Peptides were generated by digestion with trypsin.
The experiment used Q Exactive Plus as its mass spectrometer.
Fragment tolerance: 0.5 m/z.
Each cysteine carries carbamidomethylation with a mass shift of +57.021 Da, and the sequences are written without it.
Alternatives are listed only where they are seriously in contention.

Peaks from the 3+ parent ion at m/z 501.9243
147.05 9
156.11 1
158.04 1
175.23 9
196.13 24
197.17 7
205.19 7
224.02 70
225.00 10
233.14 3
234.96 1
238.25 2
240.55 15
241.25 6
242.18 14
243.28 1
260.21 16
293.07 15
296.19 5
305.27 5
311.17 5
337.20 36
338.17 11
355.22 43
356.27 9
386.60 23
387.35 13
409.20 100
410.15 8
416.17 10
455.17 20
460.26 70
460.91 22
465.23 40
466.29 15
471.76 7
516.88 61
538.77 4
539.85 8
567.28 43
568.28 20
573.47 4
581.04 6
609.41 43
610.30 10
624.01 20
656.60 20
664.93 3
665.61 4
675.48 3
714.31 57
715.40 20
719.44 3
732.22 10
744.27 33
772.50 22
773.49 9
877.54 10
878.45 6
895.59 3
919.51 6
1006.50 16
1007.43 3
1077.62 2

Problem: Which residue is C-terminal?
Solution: Arginine [R].

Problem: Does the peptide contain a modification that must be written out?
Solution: No reportable modification.

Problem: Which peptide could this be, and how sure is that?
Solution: QETIIFYEAPHR
Reliability: near certain

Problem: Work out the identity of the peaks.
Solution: 175.23 (y1); 409.20 (y3); 205.19 (y3²⁺); 609.41 (y5); 305.27 (y5²⁺); 772.50 (y6); 386.60 (y6²⁺); 919.51 (y7); 460.26 (y7²⁺); 516.88 (y8²⁺); 573.47 (y9²⁺); 624.01 (y10²⁺); 895.59 (b7); 665.61 (b11²⁺); 455.17 (b4-NH3); 877.54 (b7-H2O); 1006.50 (b8-H2O); 1077.62 (b9-H2O); 656.60 (b11-H2O²⁺); 410.15 (y3 iso1); 610.30 (y5 iso1); 773.49 (y6 iso1); 878.45 (b7-H2O iso1); 1007.43 (b8-H2O iso1)